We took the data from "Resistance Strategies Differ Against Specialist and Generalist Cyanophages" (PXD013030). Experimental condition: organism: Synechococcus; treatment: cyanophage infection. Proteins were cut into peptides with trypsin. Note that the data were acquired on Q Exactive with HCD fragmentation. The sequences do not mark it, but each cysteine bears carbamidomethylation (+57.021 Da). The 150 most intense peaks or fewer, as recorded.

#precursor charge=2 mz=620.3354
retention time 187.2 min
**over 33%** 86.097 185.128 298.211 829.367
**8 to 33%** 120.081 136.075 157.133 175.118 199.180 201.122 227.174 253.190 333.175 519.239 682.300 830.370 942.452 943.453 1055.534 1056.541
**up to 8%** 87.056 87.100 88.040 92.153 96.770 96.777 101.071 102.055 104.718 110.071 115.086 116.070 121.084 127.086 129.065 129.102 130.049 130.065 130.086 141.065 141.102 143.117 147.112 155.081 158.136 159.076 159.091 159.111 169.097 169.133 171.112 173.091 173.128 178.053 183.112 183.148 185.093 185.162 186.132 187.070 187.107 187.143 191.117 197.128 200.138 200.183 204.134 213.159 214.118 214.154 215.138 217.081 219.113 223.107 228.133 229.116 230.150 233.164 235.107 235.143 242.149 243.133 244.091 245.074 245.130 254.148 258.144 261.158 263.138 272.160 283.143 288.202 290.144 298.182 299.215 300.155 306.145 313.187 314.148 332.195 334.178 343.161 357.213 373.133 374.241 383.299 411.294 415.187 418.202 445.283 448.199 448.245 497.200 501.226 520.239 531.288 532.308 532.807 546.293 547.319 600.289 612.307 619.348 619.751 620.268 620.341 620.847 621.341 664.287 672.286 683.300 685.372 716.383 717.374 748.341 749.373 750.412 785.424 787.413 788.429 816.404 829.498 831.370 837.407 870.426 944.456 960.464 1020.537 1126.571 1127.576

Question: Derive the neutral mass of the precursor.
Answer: 1238.656 Da, obtained as 2 × (m/z − 1.00728).

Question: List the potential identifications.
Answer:
1. LALLFYADGEK (firm)

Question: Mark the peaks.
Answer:
  86.097 imm(L/I)
  829.367 y7
  185.128 b2
  298.211 b3
  157.133 a2
  942.452 y8
  682.300 y6
  120.081 imm(F)
  830.370 y7 iso1
  199.180 internal LL-CO
  1055.534 y9
  333.175 y3
  943.453 y8 iso1
  136.075 imm(Y)
  519.239 y5
  1056.541 y9 iso1
  227.174 internal LL
  129.102 y1-H2O
  448.199 y4
  147.112 y1
  1126.571 y10
  683.300 y6 iso1
  102.055 imm(E)
  299.215 b3 iso1
  87.100 imm(L/I) iso1
  383.299 a4
  186.132 b2 iso1
  1127.576 y10 iso1
  411.294 b4
  159.076 internal AD-CO
  130.086 y1-NH3
  831.370 y7 iso2
  261.158 internal LF
  374.241 internal LLF
  501.226 y5-H2O
  187.070 internal AD
  233.164 internal LF-CO
  244.091 internal ADG
  235.107 internal YA
  158.136 a2 iso1
  258.144 y2-H2O
  200.183 internal LL-CO iso1
  520.239 y5 iso1
  497.200 internal FYAD
  415.187 y7 2+
  334.178 y3 iso1
  664.287 y6-H2O
  121.084 imm(F) iso1
  373.133 internal ADGE
  88.040 imm(D)
  944.456 y8 iso2

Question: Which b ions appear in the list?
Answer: b2, b3 and b4.